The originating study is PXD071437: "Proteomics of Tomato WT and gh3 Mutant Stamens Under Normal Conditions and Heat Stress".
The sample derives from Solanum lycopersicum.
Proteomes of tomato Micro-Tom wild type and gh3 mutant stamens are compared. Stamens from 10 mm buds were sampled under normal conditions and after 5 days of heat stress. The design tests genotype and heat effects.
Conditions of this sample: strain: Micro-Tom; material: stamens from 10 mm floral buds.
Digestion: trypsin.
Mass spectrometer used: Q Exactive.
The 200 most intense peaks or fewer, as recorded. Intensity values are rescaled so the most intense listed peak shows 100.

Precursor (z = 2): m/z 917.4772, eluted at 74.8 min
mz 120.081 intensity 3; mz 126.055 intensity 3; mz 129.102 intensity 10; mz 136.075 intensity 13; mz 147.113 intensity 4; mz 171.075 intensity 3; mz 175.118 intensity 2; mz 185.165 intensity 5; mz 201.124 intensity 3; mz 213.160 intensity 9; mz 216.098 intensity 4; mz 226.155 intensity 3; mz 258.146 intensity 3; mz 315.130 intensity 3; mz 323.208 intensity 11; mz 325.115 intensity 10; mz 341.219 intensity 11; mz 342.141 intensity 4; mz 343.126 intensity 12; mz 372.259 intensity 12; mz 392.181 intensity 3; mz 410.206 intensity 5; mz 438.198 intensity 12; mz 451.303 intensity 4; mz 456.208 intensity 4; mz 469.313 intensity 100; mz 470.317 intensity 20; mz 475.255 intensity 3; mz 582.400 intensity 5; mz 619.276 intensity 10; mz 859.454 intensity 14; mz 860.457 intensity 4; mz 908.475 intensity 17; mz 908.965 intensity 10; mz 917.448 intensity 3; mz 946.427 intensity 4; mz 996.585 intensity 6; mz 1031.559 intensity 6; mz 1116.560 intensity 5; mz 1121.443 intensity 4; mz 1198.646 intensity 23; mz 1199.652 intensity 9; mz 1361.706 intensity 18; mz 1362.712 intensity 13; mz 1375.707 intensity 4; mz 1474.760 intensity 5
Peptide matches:
1. QSGSLYSDWDILPPKK (99%)
Modifications: none | Calculated mass: 1832.9309 Da | Bonds covered: 8 of 15 | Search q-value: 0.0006 | Source protein: Calreticulin (A0A3Q7ENN1) | Stretches of unproven order: Q1-S2, G3-L5, S7-D8, W9-I11, P14-K15
Explained peaks: 147.113 y1 | 372.259 y3 | 469.313 y4 | 582.400 y5 | 996.585 y8 | 1198.646 y10 | 1361.706 y11 | 216.098 b2 | 129.102 y1-H2O | 451.303 y4-H2O | 342.141 b4-H2O | 343.126 b4-NH3 | 456.208 b5-NH3 | 619.276 b6-NH3 | 1121.443 b10-H2O | 908.475 prec-H2O++ | 908.965 prec-NH3++ | 201.124 int SL | 226.155 int PK | 258.146 int GSL | 323.208 int PPK | 136.075 immonium Y | 470.317 y4 M+1 | 1199.652 y10 M+1 | 1362.712 y11 M+1